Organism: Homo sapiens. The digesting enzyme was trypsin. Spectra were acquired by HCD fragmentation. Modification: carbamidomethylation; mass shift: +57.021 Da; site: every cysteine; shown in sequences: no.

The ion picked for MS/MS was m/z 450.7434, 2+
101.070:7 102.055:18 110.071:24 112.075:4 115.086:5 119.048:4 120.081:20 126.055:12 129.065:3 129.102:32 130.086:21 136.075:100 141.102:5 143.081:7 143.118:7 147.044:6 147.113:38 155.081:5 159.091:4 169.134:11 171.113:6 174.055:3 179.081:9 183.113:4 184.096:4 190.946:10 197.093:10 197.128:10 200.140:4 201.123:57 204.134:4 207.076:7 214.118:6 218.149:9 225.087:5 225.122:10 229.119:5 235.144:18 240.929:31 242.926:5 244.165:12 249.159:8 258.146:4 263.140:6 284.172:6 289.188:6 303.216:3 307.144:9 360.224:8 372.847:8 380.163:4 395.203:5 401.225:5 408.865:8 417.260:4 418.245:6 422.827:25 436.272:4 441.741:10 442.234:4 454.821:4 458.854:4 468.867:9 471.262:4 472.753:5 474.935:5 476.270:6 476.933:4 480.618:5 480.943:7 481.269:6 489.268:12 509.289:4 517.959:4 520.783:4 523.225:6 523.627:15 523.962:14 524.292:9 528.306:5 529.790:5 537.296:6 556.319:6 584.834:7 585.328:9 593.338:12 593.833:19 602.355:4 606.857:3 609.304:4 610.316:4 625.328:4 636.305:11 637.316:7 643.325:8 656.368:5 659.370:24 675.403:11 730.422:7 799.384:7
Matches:
1) [+42.0106]-QAGLEAAAK (confident)
Modifications: acetylation on the N-terminus
Formula: C38H65N11O14
Calculated monoisotopic mass: 899.4712 Da
Mass error: +1.1 ppm
Share of listed intensity explained: 29%
Bond coverage: 8 of 8
Source protein: E3 ubiquitin/ISG15 ligase TRIM25 (TRIM25, Q14258)
Residues: 417-425
Observed mass: 899.472 Da
Labelled peaks: y2-17 at 201.123, y1 at 147.113, y1-18 at 129.102, y7 at 659.370, y1-17 at 130.086, immonium E at 102.055, y5 at 489.268, precursor-18(2+) at 441.741, y2 at 218.149, y6-17 at 585.328, y4 at 360.224, a1 at 143.081, y8 at 730.422, immonium Q at 101.070, y3 at 289.188, a2 at 214.118, b2-17 at 225.087, y5-18 at 471.262, y6 at 602.355, precursor-17(2+) at 442.234, y2-18 at 200.140